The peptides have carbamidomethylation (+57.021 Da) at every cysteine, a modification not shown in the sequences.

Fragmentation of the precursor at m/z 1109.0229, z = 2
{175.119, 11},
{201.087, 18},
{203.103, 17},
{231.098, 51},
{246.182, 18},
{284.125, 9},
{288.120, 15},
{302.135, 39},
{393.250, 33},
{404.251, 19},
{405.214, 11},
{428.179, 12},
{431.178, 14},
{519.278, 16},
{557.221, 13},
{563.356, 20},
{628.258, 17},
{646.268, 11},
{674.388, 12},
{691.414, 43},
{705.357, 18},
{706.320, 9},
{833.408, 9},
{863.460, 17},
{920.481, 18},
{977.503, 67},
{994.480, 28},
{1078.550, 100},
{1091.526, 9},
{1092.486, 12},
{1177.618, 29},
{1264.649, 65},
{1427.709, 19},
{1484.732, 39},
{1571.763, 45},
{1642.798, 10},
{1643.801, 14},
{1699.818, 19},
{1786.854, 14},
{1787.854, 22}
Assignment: TEAESGASGYSVTGGGDQGLFVK (very high, 99%)
Calculated mass: 2216.0233 Da
Precursor mass error: +3.6 ppm
Matched intensity: 86%
Bonds covered: 18 of 22
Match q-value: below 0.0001
Order not shown by the fragments: T1-E2, G16-D17, G19-L20, V22-K23
Annotation: y2 246.182, y3 393.250, y5 563.356, y6 691.414, y8 863.460, y9 920.481, y10 977.503, y11 1078.550, y12 1177.618, y13 1264.649, y14 1427.709, y15 1484.732, y16 1571.763, y17 1642.798, y18 1699.818, y19 1786.854, b2 231.098, b3 302.135, b4 431.178, b7 646.268, y6-NH3 674.388, y14-H2O(2+) 705.357, b3-H2O 284.125, b6-H2O 557.221, b7-H2O 628.258, a2 203.103, int. EA 201.087, int. AES 288.120, y17 13C 1643.801, y19 13C 1787.854

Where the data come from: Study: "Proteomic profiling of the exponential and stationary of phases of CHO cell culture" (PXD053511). Species sampled: Cricetulus griseus. Experimental condition: strain: CHO-K1GS (non-antibody producing); material: cell pellet; medium: CD FortiCHO with 4 mM L-glutamine; treatment: cycloheximide before harvest; dose: 100 µg/ml for 5 min; time: 96 h (exponential phase). The digest was prepared with trypsin. Acquired on Orbitrap Eclipse with HCD.